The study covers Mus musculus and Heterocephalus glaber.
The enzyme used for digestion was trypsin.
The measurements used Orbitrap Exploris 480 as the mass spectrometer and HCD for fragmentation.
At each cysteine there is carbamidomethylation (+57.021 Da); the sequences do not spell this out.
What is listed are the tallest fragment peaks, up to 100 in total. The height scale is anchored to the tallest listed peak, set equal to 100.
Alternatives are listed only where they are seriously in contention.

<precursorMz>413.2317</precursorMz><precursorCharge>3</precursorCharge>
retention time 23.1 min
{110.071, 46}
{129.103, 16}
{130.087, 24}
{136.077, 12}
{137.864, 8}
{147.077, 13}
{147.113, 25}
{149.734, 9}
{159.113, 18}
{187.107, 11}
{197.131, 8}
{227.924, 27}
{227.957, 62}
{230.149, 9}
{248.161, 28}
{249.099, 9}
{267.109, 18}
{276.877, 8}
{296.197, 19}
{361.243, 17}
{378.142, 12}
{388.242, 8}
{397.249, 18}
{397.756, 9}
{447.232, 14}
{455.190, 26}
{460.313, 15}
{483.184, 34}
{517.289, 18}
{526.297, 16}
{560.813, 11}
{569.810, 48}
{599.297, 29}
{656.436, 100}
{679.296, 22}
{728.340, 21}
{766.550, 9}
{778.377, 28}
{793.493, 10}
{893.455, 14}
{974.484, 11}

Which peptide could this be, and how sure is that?
VSQ[Deamidated]EHPVVLTK
Certainty: 0.98
Close rivals: none close

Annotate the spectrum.
y(6) at 656.436, y(10)++ at 569.810, imm H at 110.071, SQ[Deamidated]EH internal at 483.184, y(2) at 248.161, b(7) at 778.377, y(1) at 147.113, y(1)-NH3 at 130.087, b(6) at 679.296, PVV internal at 296.197, a(2) at 159.113, EH internal at 267.109, y(7)++ at 397.249, y(9)-H2O++ at 517.289, y(3) at 361.243, y(1)-H2O at 129.103, y(9)++ at 526.297, y(4) at 460.313, b(2) at 187.107, y(10)-H2O++ at 560.813, y(7) at 793.493, y(2)-H2O at 230.149, EH-H2O internal at 249.099, y(7)-H2O++ at 388.242

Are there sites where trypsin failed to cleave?
There are none.

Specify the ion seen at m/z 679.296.
m/z 679.296 is identified as b(6), representing the first 6 residues (VSQEHP), charge 1+.

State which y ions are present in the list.
y1, y2, y3, y4, y6, y7, y9 and y10.